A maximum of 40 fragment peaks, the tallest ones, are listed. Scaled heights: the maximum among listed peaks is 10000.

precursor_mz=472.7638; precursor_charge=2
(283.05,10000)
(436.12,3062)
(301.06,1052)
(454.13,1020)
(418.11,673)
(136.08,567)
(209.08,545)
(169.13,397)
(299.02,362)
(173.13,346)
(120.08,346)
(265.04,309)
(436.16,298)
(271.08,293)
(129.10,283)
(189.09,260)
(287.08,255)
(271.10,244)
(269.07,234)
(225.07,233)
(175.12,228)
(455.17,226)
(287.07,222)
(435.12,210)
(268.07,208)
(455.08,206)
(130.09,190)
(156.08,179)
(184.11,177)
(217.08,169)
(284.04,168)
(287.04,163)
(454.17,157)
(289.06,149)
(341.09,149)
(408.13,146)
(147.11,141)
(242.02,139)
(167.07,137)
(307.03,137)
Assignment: unknown
Measured neutral mass: 943.513 Da

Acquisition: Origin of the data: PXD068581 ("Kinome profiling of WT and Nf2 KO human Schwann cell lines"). Species sampled: Homo sapiens. The sample: strain: hTERT ipn02.3 2lambda Schwann cell line; material: cultured Schwann cells; genotype: NF2 knockout; clone: NF2 knockout clone 3; medium: DMEM with 10% fetal bovine serum; extract: multiplexed kinase inhibitor bead (MIB) enrichment. Digest: trypsin. Which instrument and fragmentation? Q Exactive HF and HCD.